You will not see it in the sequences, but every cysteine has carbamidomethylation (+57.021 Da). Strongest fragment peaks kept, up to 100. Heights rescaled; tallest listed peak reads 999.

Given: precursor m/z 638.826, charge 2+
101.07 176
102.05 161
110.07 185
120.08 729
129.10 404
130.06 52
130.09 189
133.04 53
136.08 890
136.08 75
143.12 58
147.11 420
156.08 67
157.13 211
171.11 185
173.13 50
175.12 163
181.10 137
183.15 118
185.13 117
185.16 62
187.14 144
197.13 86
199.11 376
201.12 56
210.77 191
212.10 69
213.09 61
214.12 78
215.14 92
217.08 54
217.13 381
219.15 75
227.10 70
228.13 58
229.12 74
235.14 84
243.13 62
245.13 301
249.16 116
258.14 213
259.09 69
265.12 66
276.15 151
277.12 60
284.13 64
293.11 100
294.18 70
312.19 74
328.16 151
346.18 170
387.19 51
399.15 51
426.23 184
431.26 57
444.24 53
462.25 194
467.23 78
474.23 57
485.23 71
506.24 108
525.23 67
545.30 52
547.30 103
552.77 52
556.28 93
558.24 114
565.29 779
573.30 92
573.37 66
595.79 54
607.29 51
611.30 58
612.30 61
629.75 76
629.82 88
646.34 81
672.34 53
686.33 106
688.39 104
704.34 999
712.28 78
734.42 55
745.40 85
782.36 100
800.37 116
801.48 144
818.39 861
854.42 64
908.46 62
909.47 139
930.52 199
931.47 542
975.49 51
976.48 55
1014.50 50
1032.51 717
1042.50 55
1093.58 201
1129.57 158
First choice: FPTINPTTEEK, 99%
Mods: none; Formula: C57H89N13O20; Bond coverage: 9 of 10; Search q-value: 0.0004; Order not shown by the fragments: T8-E9
Ions assigned:
- 102.05: Imm-E
- 120.08: Imm-F
- 129.10: y1-H2O
- 130.09: y1-NH3
- 147.11: y1
- 171.11: int(PT-CO)
- 181.10: int(PT-H2O)
- 187.14: int(TI-CO)
- 197.13: int(TI-H2O)
- 199.11: int(PT)
- 212.10: int(NP)
- 215.14: int(TI)
- 217.13: a2
- 228.13: int(IN)
- 245.13: b2
- 258.14: y2-H2O
- 259.09: int(EE)
- 276.15: y2
- 294.18: int(PTI-H2O)
- 312.19: int(PTI)
- 328.16: b3-H2O
- 346.18: b3
- 387.19: y3-H2O
- 426.23: int(PTIN)
- 506.24: y4
- 545.30: a5
- 556.28: b5-NH3
- 558.24: int(PTTEE)
- 565.29: y10²⁺
- 573.30: b5
- 607.29: y5
- 629.82: parent-H2O²⁺
- 686.33: y6-H2O
- 704.34: y6
- 800.37: y7-H2O
- 818.39: y7
- 931.47: y8
- 1014.50: y9-H2O
- 1032.51: y9
- 1129.57: y10

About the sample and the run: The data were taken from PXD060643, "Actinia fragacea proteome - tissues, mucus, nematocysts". The sample comes from Actinia fragacea. Sample details: extract: SDT buffer protein extract, trypsin digest. Protein digestion was performed with trypsin. Instrument for these spectra: Q Exactive HF.